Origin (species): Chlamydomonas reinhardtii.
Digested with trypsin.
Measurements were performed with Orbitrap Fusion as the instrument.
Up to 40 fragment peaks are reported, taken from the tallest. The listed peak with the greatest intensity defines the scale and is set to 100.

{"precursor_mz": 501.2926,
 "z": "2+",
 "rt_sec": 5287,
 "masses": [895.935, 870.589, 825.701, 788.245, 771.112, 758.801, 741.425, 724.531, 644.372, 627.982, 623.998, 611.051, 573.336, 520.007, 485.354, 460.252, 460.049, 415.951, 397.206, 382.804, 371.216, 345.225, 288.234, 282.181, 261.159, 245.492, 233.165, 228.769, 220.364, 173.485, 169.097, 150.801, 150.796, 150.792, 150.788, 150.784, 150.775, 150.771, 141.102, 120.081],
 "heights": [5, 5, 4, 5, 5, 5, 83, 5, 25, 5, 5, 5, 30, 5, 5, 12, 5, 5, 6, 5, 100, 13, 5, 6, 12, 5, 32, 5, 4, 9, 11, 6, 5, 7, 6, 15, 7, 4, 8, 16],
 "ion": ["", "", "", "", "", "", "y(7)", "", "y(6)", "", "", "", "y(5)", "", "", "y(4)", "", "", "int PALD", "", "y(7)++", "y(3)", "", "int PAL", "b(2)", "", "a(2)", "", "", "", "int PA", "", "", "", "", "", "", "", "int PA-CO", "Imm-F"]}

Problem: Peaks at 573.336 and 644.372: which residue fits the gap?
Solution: The residue matching the gap of 71.036 is alanine (A), residue mass 71.037.

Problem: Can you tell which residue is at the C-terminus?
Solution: Arginine, symbol R.

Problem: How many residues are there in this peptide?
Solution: 9 amino acid residues.

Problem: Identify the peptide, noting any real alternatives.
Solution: LFPALDVAR, firm

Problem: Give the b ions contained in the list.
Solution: b2.